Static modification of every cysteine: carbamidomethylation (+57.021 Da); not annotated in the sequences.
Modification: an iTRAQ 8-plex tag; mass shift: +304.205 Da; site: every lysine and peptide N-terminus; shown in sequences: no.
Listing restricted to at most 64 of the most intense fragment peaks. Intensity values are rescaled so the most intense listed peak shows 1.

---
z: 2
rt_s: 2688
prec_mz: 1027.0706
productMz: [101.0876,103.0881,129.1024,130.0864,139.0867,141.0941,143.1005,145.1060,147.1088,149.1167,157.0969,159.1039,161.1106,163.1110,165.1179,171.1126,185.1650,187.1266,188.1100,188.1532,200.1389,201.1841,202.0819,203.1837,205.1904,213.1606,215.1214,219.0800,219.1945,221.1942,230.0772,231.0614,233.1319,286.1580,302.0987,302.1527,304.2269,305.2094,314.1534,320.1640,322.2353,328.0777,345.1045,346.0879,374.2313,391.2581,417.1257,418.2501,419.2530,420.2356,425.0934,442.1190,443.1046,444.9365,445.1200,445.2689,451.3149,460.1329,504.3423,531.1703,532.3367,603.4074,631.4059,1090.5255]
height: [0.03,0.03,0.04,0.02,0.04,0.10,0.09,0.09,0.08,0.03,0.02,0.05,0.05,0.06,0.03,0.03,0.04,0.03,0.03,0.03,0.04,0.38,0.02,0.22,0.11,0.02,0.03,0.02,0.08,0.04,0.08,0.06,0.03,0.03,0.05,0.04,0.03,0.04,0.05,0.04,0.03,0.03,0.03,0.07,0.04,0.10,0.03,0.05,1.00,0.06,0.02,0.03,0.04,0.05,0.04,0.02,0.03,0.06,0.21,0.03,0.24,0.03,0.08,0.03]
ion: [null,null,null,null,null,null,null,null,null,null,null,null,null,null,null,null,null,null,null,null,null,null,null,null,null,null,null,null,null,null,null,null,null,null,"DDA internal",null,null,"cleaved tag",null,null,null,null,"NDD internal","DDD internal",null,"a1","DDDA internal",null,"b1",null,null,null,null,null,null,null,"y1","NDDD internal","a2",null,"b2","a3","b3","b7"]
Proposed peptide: NLVNDDDAIVAASK [0.90]
Matched intensity: 43%
Cleavages seen: 5 of 13
Observed mass: 2052.127 Da
Order not fixed by the main ion series: N4-D7, A8-S13

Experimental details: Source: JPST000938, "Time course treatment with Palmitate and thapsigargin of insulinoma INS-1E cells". The sample comes from Rattus rattus. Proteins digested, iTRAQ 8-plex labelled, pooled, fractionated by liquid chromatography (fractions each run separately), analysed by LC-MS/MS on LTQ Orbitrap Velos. Protease used: trypsin. For these measurements the instrument was LTQ Orbitrap Velos and fragmentation was done by HCD.